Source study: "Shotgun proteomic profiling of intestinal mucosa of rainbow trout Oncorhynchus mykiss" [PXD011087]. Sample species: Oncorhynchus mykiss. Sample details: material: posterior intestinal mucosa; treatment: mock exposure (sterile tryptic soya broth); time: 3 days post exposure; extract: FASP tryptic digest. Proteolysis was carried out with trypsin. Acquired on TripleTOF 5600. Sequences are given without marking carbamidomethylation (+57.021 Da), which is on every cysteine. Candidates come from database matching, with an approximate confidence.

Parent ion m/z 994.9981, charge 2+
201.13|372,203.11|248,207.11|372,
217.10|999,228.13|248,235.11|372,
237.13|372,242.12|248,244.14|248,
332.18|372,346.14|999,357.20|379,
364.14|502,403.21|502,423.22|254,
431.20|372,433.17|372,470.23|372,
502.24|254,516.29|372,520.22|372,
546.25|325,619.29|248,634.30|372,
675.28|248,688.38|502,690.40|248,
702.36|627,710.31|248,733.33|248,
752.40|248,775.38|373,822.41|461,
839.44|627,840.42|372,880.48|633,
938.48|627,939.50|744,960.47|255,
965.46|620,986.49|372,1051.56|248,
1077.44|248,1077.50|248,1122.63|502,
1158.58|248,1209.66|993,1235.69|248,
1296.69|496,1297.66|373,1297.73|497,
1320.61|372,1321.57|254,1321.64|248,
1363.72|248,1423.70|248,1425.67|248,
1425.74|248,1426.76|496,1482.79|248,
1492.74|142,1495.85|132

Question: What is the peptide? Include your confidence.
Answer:
1. FSEVTESSAIVHWIMPR, probability 0.99

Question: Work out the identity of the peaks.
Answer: {"403.21": "y3", "516.29": "y4", "839.44": "y6", "1122.63": "y9", "1209.66": "y10", "1296.69": "y11", "1425.74": "y12", "235.11": "b2", "364.14": "b3", "822.41": "y6-NH3", "217.10": "b2-H2O", "346.14": "b3-H2O", "546.25": "b5-H2O", "986.49": "prec-NH3++"}

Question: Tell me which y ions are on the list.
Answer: y3, y4, y6, y9, y10, y11 and y12.

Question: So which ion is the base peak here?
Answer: m/z 217.10 is due to b2-H2O, that is, the first 2 residues (FS), charge 1+ after loss of water.

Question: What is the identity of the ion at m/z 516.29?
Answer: m/z 516.29 is identified as y4, representing the last 4 residues (IMPR), charge 1+.